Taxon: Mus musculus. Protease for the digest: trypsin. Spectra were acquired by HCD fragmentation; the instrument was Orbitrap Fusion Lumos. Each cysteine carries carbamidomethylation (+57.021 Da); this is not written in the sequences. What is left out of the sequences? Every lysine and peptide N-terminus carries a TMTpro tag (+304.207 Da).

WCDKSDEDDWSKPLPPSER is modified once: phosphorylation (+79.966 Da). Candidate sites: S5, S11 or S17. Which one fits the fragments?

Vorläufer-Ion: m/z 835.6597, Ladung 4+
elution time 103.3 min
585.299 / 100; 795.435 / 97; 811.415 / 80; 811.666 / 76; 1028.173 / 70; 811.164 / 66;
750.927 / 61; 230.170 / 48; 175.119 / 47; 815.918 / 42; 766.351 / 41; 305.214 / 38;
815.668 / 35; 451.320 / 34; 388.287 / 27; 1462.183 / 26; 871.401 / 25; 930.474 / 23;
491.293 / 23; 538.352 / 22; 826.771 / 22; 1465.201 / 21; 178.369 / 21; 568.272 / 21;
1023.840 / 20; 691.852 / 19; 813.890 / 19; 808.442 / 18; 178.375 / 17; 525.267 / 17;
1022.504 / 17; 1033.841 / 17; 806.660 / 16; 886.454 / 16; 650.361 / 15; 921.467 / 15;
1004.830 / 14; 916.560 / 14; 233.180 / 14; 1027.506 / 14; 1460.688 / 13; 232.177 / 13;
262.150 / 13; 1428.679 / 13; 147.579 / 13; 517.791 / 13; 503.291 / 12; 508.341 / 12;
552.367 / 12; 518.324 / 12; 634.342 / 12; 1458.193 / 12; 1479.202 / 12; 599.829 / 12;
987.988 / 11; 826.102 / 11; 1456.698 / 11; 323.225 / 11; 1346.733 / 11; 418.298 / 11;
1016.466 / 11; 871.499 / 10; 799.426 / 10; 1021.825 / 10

y10^2+ at 750.927, y11^2+ at 808.442 and y13^2+ at 930.474: consistent with S5, not with S11. Modification at S5 explains y5 at 585.299, y10^2+ at 750.927 and y7 at 795.435; modification at S17 does not. The site is S5, and the peptide is written WCDKS(ph)DEDDWSKPLPPSER.

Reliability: 99%
Fragment matches:
175.119 → y1
305.214 → whole tag
491.293 → b1
568.272 → y5-NH3
585.299 → y5
599.829 → b4^2+
634.342 → b5-H3PO4^2+
691.852 → b6-H3PO4^2+
750.927 → y10^2+
766.351 → b3
795.435 → y7
808.442 → y11^2+
811.164 → p-H3PO4^4+
811.415 → p-H3PO4^4+ iso1
811.666 → p-H3PO4^4+ iso2
813.890 → b8-H3PO4^2+
871.401 → b9-H3PO4^2+
921.467 → y13-H2O^2+
930.474 → y13^2+
987.988 → y14^2+
1022.504 → y15-H3PO4^2+